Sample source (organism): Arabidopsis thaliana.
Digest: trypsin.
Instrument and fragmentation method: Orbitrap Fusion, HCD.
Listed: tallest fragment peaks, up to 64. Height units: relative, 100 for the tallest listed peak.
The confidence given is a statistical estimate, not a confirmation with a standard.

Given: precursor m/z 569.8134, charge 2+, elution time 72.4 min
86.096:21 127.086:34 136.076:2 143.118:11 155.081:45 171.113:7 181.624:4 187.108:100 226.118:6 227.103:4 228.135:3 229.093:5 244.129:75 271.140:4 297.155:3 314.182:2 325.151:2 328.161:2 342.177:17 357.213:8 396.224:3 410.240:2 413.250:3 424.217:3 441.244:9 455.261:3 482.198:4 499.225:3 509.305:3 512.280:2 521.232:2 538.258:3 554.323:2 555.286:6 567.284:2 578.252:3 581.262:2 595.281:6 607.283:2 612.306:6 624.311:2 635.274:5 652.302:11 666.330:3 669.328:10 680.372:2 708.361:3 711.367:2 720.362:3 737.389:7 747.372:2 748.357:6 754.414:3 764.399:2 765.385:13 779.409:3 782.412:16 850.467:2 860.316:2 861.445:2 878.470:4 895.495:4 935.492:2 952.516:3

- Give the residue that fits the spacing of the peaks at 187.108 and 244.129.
  The spacing comes out at 57.021. That corresponds to glycine (G), residue mass 57.021.

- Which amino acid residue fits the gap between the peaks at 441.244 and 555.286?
  Between the peaks lies a gap of 114.042, matching asparagine (N), for which the residue mass is 114.043.

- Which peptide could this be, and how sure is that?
  AVGNVNNIIGPA [confident]

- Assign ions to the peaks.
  {"y2": 187.108, "y3": 244.129, "y4": 357.213, "b2": 171.113, "b3": 228.135, "b4": 342.177, "b5": 441.244, "b6": 555.286, "b7": 669.328, "b8": 782.412, "b9": 895.495, "b10": 952.516, "y3-H2O": 226.118, "b4-NH3": 325.151, "b5-NH3": 424.217, "b6-NH3": 538.258, "b7-NH3": 652.302, "b8-H2O": 764.399, "b8-NH3": 765.385, "b9-NH3": 878.470, "b10-NH3": 935.492, "a2": 143.118, "a4": 314.182, "a5": 413.250, "a8": 754.414, "internal GP-CO": 127.086, "internal GP": 155.081, "internal NN": 229.093, "internal VGN": 271.140, "internal NVN": 328.161, "internal NNII": 455.261, "Imm-L/I": 86.096}

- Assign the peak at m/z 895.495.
  m/z 895.495 represents b9, namely the first 9 residues (AVGNVNNII), charge 1+.

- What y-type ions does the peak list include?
  y2, y3 and y4.